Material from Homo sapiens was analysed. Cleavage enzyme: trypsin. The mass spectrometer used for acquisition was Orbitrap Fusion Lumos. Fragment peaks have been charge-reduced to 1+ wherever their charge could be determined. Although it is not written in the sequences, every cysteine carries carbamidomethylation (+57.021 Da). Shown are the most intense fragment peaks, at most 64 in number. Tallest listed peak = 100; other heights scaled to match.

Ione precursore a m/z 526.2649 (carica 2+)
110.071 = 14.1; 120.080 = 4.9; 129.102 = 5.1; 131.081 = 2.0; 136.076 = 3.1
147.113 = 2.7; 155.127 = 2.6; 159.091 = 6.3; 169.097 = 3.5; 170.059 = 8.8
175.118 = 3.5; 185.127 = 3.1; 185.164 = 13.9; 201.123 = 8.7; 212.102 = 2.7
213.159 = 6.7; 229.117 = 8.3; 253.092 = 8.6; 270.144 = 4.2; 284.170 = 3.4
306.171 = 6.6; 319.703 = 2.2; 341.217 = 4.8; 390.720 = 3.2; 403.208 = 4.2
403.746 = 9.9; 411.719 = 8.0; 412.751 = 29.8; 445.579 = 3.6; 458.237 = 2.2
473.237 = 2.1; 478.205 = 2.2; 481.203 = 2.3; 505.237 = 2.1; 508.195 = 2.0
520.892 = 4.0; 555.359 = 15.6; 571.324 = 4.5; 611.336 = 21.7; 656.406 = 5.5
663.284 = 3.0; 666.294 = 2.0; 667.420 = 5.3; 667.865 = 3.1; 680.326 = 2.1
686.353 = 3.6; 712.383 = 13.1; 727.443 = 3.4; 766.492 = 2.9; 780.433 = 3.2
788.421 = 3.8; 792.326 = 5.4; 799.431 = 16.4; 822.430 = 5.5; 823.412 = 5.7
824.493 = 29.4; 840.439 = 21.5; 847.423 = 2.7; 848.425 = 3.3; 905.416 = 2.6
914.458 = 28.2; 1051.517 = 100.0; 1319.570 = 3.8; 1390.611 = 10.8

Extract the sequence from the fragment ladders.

Converting the precursor at m/z 526.2649 (2+) to neutral mass gives 1050.515 Da.

Take water plus a proton (19.018) as the start and read the y series from the C-terminus:
y1 185.127: +166.109 = R(+10.01)
y3 458.237: +273.110 = a gap that may be C(+57.02) + L/I, or S + W (this step gives no order)
y4 571.324: +113.087 = L/I
y5 686.353: +115.029 = D
y6 799.431: +113.078 = L/I
y7 914.458: +115.027 = D
MH+ minus the last y ion: 137.06 = H

b ladder, starting at 1.007 for a proton, read from the N-terminus:
b2 253.092: +252.085 = a gap that may be D + H (this step gives no order)
b4 481.203: +228.111 = a gap that may be D + L/I, or E + V, or M + P (this step gives no order)

Sequence with mass gaps: HDLDL<gap 273.110>R[Label:13C(6)15N(4)]. L = Leu or Ile.

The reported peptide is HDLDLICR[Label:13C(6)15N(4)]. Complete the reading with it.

The gap of 273.110 is IC[Carbamidomethyl], calculated 273.115.
Whole peptide: calculated 1050.516 Da, measured 1050.515.

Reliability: confident
Peak annotations: 110.071 is immonium H, 185.127 is y1, 253.092 is b2, 458.237 is y3, 481.203 is b4, 571.324 is y4, 686.353 is y5, 799.431 is y6, 914.458 is y7, 1051.517 is precursor